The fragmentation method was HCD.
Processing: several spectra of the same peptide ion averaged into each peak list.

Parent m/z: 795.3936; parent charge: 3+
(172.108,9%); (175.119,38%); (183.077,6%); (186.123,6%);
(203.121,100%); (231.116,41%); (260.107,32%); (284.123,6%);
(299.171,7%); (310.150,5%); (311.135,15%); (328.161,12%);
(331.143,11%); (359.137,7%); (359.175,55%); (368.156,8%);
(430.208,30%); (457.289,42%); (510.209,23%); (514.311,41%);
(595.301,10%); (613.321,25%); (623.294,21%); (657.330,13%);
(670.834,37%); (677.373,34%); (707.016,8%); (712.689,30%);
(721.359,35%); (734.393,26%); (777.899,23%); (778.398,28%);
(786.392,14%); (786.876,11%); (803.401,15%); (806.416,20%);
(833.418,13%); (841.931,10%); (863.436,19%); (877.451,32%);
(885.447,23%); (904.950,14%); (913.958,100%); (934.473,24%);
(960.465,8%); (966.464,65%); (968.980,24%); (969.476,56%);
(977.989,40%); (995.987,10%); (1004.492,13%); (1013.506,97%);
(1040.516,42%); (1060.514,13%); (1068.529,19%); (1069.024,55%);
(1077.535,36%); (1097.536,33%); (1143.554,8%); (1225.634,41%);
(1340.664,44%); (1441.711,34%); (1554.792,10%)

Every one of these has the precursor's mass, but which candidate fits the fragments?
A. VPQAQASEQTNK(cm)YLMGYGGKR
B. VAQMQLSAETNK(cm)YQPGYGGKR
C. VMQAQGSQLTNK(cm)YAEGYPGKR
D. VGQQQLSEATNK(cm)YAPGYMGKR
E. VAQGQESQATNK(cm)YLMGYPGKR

C, that is, VMQAQGSQLTNK(cm)YAEGYPGKR. The number of matched b and y ions is 5 for A, 7 for B, 21 for C, 1 for D and 4 for E.

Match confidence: secure
Peak annotations:
- y16(2+), 913.958
- a2, 203.121
- y18(2+), 1013.506
- y17-17(2+), 969.476
- b3, 359.175
- y19-17(2+), 1069.024
- y11, 1340.664
- y9, 1040.516
- y4, 457.289
- b2, 231.116
- y17(2+), 977.989
- y1, 175.119
- y11(2+), 670.834
- y19(2+), 1077.535
- y12(2+), 721.359
- y12, 1441.711
- y6, 677.373
- int. MQ, 260.107
- y8, 877.451
- b4, 430.208
- y13(2+)+i, 778.398
- y17-18(2+), 968.980
- y15(2+), 885.447
- y13(2+), 777.899
- y7, 806.416
- y19-18(2+), 1068.529
- y16-18(2+), 904.950
- y14-17(2+), 833.418
- int. QAQ, 328.161
- int. MQA, 331.143
- y13, 1554.792
- y14(2+), 841.931
- y3-17(2+), 172.108
- int. GK, 186.123